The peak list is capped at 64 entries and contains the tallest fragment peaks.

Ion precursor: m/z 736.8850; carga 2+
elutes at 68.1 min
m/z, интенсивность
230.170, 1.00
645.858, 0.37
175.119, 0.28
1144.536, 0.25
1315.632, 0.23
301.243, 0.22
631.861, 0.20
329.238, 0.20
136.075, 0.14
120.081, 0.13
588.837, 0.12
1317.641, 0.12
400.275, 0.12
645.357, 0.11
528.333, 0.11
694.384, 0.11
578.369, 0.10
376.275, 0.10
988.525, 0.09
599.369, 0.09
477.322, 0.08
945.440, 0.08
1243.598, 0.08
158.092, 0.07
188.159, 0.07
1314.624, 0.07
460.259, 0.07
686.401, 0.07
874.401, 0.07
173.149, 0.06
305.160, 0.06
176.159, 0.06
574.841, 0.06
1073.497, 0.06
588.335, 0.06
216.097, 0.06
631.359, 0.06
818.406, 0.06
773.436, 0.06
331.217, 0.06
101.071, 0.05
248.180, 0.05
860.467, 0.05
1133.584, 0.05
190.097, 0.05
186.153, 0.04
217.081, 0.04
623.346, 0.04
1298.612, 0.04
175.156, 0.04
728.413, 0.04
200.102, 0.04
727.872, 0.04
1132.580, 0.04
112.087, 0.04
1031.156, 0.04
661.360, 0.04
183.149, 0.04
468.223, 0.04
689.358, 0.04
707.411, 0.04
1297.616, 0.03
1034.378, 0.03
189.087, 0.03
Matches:
- (+229.16)-VAQASSSQYFR, probability 0.99
PTMs: a TMT 6/10/11-plex tag on the N-terminus
Bonds covered: 9 of 10
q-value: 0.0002
Protein's organism: Mus musculus
Observed mass: 1471.755 Da
Stretches of unproven order: Y9-F10
Peak assignments: 101.07 (imm(Q)), 112.09 (imm(R-NH3)), 120.08 (imm(F)), 136.08 (imm(Y)), 158.09 (y1-NH3), 175.12 (y1), 230.17 (intact tag), 301.24 (a1), 305.16 (y2-NH3), 329.24 (b1), 400.28 (b2), 468.22 (y3-NH3), 528.33 (b3), 599.37 (b4), 686.40 (b5), 773.44 (b6), 860.47 (b7), 874.40 (y7), 945.44 (y8), 988.53 (b8), 1073.50 (y9), 1133.58 (b9-H2O), 1144.54 (y10)

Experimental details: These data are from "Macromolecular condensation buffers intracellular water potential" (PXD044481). In terms of species, the sample is from Mus musculus. Conditions of this sample: material: primary lung fibroblasts; tmt channels: control, hypoosmotic, hyperosmotic, low temperature, high temperature (duplicates) mixed in one run. Peptides were generated by digestion with trypsin. Instrument: Q Exactive, HCD.